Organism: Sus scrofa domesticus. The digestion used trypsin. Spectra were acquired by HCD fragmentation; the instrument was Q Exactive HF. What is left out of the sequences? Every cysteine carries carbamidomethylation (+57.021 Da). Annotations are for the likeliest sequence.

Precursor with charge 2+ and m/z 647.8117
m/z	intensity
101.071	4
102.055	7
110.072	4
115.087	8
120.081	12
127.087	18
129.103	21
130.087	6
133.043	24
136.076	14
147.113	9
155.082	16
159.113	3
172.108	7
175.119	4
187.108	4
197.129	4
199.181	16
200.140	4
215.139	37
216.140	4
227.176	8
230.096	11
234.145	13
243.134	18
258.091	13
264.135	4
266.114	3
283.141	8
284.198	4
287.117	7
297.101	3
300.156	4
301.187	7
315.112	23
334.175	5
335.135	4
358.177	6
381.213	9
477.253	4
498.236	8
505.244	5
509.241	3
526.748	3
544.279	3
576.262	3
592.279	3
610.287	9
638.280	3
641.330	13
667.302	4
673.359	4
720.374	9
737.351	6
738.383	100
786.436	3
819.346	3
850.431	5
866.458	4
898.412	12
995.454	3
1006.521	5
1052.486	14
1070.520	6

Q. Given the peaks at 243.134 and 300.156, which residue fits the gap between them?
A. The peaks are 57.022 apart, matching glycine (G) with residue mass 57.021.

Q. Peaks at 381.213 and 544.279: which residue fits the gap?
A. They sit 163.066 apart, and that matches tyrosine (Y) (residue mass 163.063).

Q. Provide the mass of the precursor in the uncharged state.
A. 1293.609 Da. Working: subtract the proton mass 1.00728 from the m/z, then multiply by 2.

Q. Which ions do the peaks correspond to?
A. 147.113 = y_1; 234.145 = y_2; 381.213 = y_3; 544.279 = y_4; 641.330 = y_5; 738.383 = y_6; 898.412 = y_7; 498.236 = y_8++; 1052.486 = y_9; 526.748 = y_9++; 243.134 = b_2; 300.156 = b_3; 129.103 = y_1-H2O; 130.087 = y_1-NH3; 720.374 = y_6-H2O; 215.139 = a_2; 127.087 = GP-CO internal; 155.082 = GP internal; 230.096 = PC-CO internal; 258.091 = PC internal; 315.112 = GPC internal; 358.177 = PPY internal; 505.244 = PPYF internal; 592.279 = PPYFS internal; 102.055 = E immonium; 120.081 = F immonium; 133.043 = C(cam) immonium; 136.076 = Y immonium

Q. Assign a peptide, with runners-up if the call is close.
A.
* LEGPCPPYFSK 99%

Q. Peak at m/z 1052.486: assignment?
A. m/z 1052.486 is due to y_9, that is, the last 9 residues (GPCPPYFSK), charge 1+.